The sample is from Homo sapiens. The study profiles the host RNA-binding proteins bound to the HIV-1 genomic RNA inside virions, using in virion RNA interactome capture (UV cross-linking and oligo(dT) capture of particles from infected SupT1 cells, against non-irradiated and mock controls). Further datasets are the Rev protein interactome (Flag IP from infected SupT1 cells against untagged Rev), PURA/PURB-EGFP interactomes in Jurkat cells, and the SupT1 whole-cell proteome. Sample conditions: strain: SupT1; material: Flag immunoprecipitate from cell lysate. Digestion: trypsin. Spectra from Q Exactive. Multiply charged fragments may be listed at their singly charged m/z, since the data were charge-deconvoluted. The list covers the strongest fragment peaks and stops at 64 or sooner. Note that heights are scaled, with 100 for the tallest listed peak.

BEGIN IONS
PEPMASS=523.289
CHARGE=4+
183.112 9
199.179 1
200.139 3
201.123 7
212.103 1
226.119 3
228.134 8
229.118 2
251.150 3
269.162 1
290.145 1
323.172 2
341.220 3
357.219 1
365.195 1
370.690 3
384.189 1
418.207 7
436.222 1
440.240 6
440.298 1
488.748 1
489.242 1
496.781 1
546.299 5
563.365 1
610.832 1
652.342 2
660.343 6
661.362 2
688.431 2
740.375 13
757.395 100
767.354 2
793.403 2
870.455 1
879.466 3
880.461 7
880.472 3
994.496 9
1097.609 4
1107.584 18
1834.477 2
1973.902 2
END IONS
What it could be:
  LDSGKELHINLIPNKQDR (99%)
Modified residues: none; Chemical formula: C90H152N28O29; Theoretical neutral mass: 2089.1280 Da; Share of listed intensity explained: 76%; Taxon: Homo sapiens; Residues whose order the peaks leave open: L1-D2, S3-H8, D17-R18
Assignments:
ion	m/z
y2	290.15
y3	418.21
y4	546.30
y5	660.34
y6	757.40
y9	1097.61
b2	229.12
b8	880.46
b10	1107.58
b11(2+)	610.83
y6-NH3	740.38
y6-NH3(2+)	370.69
a2	201.12
internal-IN-CO	200.14
internal-PN	212.10
internal-IN	228.13
internal-LH	251.15
internal-INL	341.22
internal-HIN	365.20